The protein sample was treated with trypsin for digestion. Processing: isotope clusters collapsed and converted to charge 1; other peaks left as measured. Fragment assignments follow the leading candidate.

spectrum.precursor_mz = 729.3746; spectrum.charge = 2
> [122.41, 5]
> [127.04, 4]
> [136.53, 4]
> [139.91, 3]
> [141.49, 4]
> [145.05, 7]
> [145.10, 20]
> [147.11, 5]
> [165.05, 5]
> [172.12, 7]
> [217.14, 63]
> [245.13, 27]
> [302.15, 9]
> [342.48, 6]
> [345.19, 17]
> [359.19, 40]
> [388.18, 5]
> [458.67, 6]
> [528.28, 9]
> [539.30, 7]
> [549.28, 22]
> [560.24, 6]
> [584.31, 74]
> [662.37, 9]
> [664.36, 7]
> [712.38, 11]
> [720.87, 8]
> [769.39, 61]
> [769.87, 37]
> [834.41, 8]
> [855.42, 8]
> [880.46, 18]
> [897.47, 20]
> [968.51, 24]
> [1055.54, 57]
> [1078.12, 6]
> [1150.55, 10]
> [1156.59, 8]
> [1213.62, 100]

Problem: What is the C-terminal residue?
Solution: That is lysine (K).

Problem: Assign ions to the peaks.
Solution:
147.11  y1
359.19  y3
584.31  y6
897.47  y9
968.51  y10
1055.54  y11
528.28  y11²⁺
1156.59  y12
1213.62  y13
245.13  b2
302.15  b3
880.46  y9-NH3
217.14  a2
720.87  p-NH3²⁺
388.18  internal TSAQ

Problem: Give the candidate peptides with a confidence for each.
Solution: MLGTSAQGKPGAPDK
Est. probability: 99%